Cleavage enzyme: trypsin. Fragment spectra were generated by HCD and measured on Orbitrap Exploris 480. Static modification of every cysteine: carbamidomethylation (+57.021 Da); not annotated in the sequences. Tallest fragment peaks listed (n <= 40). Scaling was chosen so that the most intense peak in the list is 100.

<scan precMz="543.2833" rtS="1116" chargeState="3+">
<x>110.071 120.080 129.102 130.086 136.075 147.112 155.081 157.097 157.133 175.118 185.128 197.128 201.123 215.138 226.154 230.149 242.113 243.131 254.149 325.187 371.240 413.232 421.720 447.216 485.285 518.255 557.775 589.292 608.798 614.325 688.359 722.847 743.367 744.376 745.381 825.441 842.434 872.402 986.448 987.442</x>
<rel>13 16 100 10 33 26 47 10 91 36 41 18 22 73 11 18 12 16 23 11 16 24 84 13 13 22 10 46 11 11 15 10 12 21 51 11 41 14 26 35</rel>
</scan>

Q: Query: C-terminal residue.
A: Arginine (R)

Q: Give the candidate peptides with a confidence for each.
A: ALEVTKNEEENPVR, probability 99%

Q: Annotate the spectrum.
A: a_2 = 157.133 | y_1 = 175.118 | b_2 = 185.128 | y_3 = 371.240 | b_4 = 413.232 | y_4 = 485.285 | y_9++ = 557.775 | y_5 = 614.325 | y_6 = 743.367 | y_7 = 872.402 | y_8 = 986.448
Apparently also in the isolation window: ELPGVAAANDK, charge 2, m/z 542.79; its peaks: y_1 = 147.112 | b_2 = 243.131 | y_4 = 447.216 | y_5 = 518.255 | y_6 = 589.292 | y_7 = 688.359 | y_8 = 745.381 | y_9 = 842.434